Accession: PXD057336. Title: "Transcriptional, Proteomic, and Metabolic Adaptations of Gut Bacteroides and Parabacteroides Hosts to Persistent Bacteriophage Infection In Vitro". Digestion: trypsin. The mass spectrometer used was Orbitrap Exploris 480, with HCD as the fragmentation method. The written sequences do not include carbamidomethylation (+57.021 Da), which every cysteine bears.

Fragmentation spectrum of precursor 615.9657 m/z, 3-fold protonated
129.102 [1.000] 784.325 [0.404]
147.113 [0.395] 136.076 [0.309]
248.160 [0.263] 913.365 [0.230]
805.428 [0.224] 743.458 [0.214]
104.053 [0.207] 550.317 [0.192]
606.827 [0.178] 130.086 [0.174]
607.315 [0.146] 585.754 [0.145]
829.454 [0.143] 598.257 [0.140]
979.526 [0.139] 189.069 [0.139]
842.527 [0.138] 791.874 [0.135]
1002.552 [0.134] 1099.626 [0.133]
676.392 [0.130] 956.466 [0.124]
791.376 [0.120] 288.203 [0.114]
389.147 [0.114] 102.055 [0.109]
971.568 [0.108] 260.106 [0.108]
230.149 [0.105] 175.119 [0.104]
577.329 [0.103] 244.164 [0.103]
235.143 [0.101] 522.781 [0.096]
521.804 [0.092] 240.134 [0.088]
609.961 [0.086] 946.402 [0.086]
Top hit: RDYFSDEKEVTVETK (confidence 99%)
Calculated mass: 1844.8792 Da
Error: -2.1 ppm
Explained intensity: 52%
Backbone bonds with an ion: 6 of 14
Protein match: Peptidase S41 (DWX27_01030, A0A415NG63)
Location: 215-229
Observed mass: 1844.875 Da
Order not shown by the fragments: R1-D6, V10-E13
Fragment assignments:
129.102 [1.000](y1-H2O) 784.325 [0.404](b6)
147.113 [0.395](y1) 136.076 [0.309](immonium Y)
248.160 [0.263](y2) 913.365 [0.230](b7)
805.428 [0.224](y7) 743.458 [0.214](none)
104.053 [0.207](none) 550.317 [0.192](none)
606.827 [0.178](none) 130.086 [0.174](y1-NH3)
607.315 [0.146](none) 585.754 [0.145](b9(2+))
829.454 [0.143](none) 598.257 [0.140](none)
979.526 [0.139](none) 189.069 [0.139](none)
842.527 [0.138](none) 791.874 [0.135](none)
1002.552 [0.134](none) 1099.626 [0.133](none)
676.392 [0.130](y6) 956.466 [0.124](none)
791.376 [0.120](none) 288.203 [0.114](none)
389.147 [0.114](none) 102.055 [0.109](immonium E)
971.568 [0.108](none) 260.106 [0.108](none)
230.149 [0.105](y2-H2O) 175.119 [0.104](none)
577.329 [0.103](none) 244.164 [0.103](none)
235.143 [0.101](none) 522.781 [0.096](y9-H2O(2+))
521.804 [0.092](none) 240.134 [0.088](none)
609.961 [0.086](precursor-H2O(3+)) 946.402 [0.086](none)
Likely also present: MGAEVFHALKK [z=2] - b2 at 189.069, b3 at 260.106, b4 at 389.147, y6 at 743.458, y7 at 842.527, b9 at 956.466, y8 at 971.568, y10 at 1099.626